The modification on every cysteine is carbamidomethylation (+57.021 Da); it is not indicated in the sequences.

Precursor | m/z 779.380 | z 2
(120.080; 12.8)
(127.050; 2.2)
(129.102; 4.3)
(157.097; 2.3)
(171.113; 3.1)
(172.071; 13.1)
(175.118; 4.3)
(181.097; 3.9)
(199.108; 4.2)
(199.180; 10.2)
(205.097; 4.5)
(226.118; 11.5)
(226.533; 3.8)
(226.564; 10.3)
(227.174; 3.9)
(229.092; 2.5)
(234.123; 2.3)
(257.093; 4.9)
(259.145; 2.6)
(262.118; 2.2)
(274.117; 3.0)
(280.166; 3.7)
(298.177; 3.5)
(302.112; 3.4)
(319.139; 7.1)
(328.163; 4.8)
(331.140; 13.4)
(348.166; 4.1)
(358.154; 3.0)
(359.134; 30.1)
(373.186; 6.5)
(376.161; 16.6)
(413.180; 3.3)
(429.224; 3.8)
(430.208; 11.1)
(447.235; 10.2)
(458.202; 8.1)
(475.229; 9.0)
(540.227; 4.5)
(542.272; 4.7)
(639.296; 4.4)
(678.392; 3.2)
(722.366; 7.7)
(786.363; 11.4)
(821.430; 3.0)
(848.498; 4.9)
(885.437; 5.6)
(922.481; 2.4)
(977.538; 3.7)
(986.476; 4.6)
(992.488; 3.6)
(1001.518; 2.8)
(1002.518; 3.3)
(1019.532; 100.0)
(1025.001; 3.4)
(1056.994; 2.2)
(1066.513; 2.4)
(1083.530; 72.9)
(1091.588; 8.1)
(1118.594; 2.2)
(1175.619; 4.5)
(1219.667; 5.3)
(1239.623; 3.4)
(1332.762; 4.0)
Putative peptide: GNFGVPTVFVSM[Oxidation]MR [55%]; or GNFGVPTVFVSMM[Oxidation]R [45%]
From protein: Fervidolysin (fls, Q93LQ6)
Observed mass: 1556.745 Da
Peaks accounted for (first sequence): {"y9-CH4SO": 1019.53, "y9": 1083.53, "b4-NH3": 359.13, "b4": 376.16, "b2": 172.07, "F immonium": 120.08, "y6": 786.36, "a5": 447.24, "b5": 475.23, "b5-NH3": 458.20, "y6-CH4SO": 722.37, "b3": 319.14, "y7": 885.44, "y9++": 542.27, "y8": 986.48, "FG internal": 205.10, "y4": 540.23, "y11-CH4SO": 1175.62, "y5": 639.30, "y1": 175.12, "GV-CO internal": 129.10, "PT internal": 199.11, "a4": 348.17, "PT-H2O internal": 181.10, "VPT-H2O internal": 280.17, "VPT internal": 298.18, "b3-NH3": 302.11, "y11": 1239.62, "b10-NH3 M+1": 1002.52, "PT-CO internal": 171.11, "b4-H2O": 358.15, "y7-CH4SO": 821.43, "b10-NH3": 1001.52, "y9-NH3": 1066.51, "y8-CH4SO": 922.48, "NF-CO internal": 234.12, "GV internal": 157.10, "NF internal": 262.12, "y10-CH4SO": 1118.59}

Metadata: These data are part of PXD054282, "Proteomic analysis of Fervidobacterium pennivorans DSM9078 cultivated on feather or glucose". Source organism: Fervidobacterium pennivorans DSM 9078. Peptides were generated by digestion with trypsin. The spectra were recorded on Orbitrap Exploris 480.